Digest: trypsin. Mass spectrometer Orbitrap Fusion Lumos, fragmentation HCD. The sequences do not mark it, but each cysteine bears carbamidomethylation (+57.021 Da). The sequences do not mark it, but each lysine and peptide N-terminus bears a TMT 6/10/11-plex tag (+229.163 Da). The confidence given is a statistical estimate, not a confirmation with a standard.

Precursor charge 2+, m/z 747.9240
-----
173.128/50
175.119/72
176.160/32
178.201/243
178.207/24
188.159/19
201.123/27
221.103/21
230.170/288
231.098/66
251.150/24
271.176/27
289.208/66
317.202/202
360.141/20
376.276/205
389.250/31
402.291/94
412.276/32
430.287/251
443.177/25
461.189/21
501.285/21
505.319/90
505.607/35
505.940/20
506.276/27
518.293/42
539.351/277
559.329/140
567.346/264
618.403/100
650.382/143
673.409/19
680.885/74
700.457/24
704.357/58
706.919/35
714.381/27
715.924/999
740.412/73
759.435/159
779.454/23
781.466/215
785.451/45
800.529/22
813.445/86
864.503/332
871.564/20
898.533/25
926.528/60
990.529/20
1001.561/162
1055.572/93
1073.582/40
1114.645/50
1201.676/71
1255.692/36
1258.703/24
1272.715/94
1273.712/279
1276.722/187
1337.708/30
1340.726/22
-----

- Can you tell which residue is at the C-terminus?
  Lysine (K)

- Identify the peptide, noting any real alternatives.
  SLHM(+15.99)YLEK
Chance of being right: 0.99

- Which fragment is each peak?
  376.276 (y1), 505.319 (y2), 618.403 (y3), 781.466 (y4), 317.202 (b1), 430.287 (b2), 567.346 (b3), 714.381 (b4), 990.529 (b6), 864.503 (y5-CH4SO), 1001.561 (y6-CH4SO), 1114.645 (y7-CH4SO), 412.276 (b2-H2O), 650.382 (b4-CH4SO), 813.445 (b5-CH4SO), 926.528 (b6-CH4SO), 1055.572 (b7-CH4SO), 289.208 (a1), 402.291 (a2), 539.351 (a3), 715.924 (p-CH4SO²⁺), 230.170 (tag ion)

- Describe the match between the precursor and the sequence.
  A theoretical m/z of 747.9232 puts the error at +1.1 ppm.

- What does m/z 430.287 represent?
  The peak at m/z 430.287 belongs to b2, i.e. the first 2 residues (SL), charge 1+.

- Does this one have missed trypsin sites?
  Zero missed sites.